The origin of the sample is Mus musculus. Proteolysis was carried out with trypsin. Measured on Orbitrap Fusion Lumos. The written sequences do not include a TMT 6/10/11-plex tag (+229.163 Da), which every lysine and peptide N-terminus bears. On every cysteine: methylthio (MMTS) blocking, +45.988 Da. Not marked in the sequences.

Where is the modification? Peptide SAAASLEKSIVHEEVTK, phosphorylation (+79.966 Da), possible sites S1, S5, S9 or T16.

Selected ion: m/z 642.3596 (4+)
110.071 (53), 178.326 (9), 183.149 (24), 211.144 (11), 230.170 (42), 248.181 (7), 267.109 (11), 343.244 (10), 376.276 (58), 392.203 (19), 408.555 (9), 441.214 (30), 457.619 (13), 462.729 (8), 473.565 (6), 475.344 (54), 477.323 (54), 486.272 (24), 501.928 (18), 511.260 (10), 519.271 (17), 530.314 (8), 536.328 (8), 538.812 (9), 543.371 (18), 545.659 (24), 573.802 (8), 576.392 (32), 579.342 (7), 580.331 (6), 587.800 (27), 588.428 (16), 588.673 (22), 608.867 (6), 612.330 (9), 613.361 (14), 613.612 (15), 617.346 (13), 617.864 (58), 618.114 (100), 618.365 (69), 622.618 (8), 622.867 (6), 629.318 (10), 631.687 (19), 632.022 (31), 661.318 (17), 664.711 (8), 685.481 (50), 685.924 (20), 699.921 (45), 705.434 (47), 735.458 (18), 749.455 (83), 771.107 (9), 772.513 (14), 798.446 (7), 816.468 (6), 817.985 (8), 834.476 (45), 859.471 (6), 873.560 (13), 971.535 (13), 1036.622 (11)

The answer is S9, corresponding to SAAASLEKS[Phospho]IVHEEVTK. The modification must be on S9, not on S5, to fit b8^2+ at 608.867, b5 at 617.346 and b7 at 859.471. A fit to y2 at 477.323, y4 at 705.434 and y5 at 834.476 is obtained with S9 and not with T16. Putting the modification on S9 matches b4 at 530.314, b5 at 617.346 and b7 at 859.471; putting it on S1 does not.

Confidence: very strong, 99%
Matched peaks: 110.07 is immonium H; 230.17 is intact tag; 376.28 is y1; 477.32 is y2; 486.27 is y6^2+; 530.31 is b4; 576.39 is y3; 608.87 is b8^2+; 617.35 is b5; 617.86 is precursor-H3PO4^4+; 618.11 is precursor-H3PO4^4+ iso1; 618.37 is precursor-H3PO4^4+ iso2; 699.92 is b10-H3PO4^2+; 705.43 is y4; 749.46 is b11-H3PO4^2+; 798.45 is b11^2+; 816.47 is y5-H2O; 817.99 is b12-H3PO4^2+; 834.48 is y5; 859.47 is b7; 971.54 is y6